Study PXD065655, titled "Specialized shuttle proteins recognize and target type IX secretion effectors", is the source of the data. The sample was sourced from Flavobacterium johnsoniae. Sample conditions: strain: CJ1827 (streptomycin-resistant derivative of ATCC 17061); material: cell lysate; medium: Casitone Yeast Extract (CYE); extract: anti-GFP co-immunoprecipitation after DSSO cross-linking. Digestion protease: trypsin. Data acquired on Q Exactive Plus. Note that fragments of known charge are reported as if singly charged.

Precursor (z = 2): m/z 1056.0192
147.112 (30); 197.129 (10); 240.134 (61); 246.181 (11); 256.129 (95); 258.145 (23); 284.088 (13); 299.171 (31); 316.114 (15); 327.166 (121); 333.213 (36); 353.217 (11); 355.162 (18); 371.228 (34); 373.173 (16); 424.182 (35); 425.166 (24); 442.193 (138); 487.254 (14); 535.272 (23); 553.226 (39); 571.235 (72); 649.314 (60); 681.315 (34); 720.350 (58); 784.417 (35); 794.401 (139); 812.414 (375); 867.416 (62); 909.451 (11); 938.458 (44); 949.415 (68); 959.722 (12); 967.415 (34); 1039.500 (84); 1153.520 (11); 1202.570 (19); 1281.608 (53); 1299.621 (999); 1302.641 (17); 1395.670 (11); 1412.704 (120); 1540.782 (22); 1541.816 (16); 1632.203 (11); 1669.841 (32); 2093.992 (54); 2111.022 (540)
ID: (+27.99)-INADEKLPYTAFANSDSVK
Confidence in the match: fairly confident, 90%
Competing matches: -
Modified residues: formylation on the N-terminus
Calculated monoisotopic mass: 2110.0219 Da
Precursor error: +0.9 ppm
Intensity explained: 92%
Cleavages seen: 16 of 18
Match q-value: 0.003
Residues whose order the peaks leave open: I1-N2, S15-D16
Annotation: 147.112 is y(1), 240.134 is internal-EK-H2O, 246.181 is y(2), 256.129 is b(2), 258.145 is internal-EK, 299.171 is a(3), 316.114 is internal-ADE, 327.166 is b(3), 333.213 is y(3), 353.217 is internal-EKL-H2O, 355.162 is internal-DEK-H2O, 371.228 is internal-EKL, 373.173 is internal-DEK, 424.182 is b(4)-H2O, 425.166 is b(4)-NH3, 442.193 is b(4), 535.272 is y(5), 553.226 is b(5)-H2O, 571.235 is b(5), 649.314 is y(6), 681.315 is b(6)-H2O, 720.350 is y(7), 784.417 is a(7), 794.401 is b(7)-H2O, 812.414 is b(7), 867.416 is y(8), 938.458 is y(9), 1039.500 is y(10), 1202.570 is y(11), 1281.608 is y(12)-H2O, 1299.621 is y(12), 1395.670 is y(13)-NH3, 1412.704 is y(13), 1669.841 is y(15), 2111.022 is p